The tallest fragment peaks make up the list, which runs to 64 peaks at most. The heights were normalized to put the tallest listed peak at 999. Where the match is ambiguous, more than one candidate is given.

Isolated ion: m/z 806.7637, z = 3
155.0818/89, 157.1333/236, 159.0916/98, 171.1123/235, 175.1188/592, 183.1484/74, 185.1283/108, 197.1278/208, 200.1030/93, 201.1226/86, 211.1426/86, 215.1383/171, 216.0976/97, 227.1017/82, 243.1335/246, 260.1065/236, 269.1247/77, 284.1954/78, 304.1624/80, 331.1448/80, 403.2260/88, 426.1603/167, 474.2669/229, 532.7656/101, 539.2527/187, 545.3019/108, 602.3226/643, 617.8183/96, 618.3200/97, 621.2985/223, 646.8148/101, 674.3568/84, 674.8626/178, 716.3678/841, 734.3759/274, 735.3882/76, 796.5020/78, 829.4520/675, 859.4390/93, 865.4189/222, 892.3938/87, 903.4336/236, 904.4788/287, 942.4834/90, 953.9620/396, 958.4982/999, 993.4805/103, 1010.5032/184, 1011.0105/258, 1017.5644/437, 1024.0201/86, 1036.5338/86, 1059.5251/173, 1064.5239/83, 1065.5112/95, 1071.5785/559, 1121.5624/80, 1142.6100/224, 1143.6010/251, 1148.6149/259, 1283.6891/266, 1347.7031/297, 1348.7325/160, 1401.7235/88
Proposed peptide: GLLPVSHEAIMQAIELNGAAVER
Confidence: 99%
Mods: none
Explained intensity: 69%
Source protein: Pyruvate ferredoxin/flavodoxin oxidoreductase family protein (SPO1873, Q5LS95)
Location: 878-900
Taxon: Ruegeria pomeroyi
Order not fixed by the main ion series: G1-L2, P4-A9
Assigned peaks: y1 = 175.1188, y2 = 304.1624, y3 = 403.2260, y4 = 474.2669, y5 = 545.3019, y6 = 602.3226, y7 = 716.3678, y8 = 829.4520, y9 = 958.4982, y10 = 1071.5785, y11 = 1142.6100, y13 = 1401.7235, b2 = 171.1123, b3 = 284.1954, b9 = 904.4788, b10 = 1017.5644, b11 = 1148.6149, b13 = 1347.7031, b13²⁺ = 674.3568, y19-H2O²⁺ = 1010.5032, y19-NH3²⁺ = 1011.0105, y20-NH3²⁺ = 1059.5251, internal AI-CO = 157.1333, internal LP-CO = 183.1484, internal AI = 185.1283, internal PV = 197.1278, internal QA = 200.1030, internal LP = 211.1426, internal IE-CO = 215.1383, internal IE = 243.1335, internal MQ = 260.1065, internal MQA = 331.1448, internal PVSHEA = 621.2985

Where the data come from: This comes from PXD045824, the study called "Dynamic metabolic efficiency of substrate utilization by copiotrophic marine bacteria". Organisms in this study: Alteromonas macleodii and Ruegeria pomeroyi DSS-3. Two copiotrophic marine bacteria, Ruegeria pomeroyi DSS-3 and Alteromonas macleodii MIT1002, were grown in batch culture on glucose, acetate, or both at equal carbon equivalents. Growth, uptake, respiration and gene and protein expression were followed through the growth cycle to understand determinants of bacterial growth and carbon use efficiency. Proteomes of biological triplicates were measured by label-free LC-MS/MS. Recorded for this sample: strain: DSS-3; material: cells; medium: acetate. The digesting enzyme was trypsin. Acquisition instrument: Orbitrap Fusion.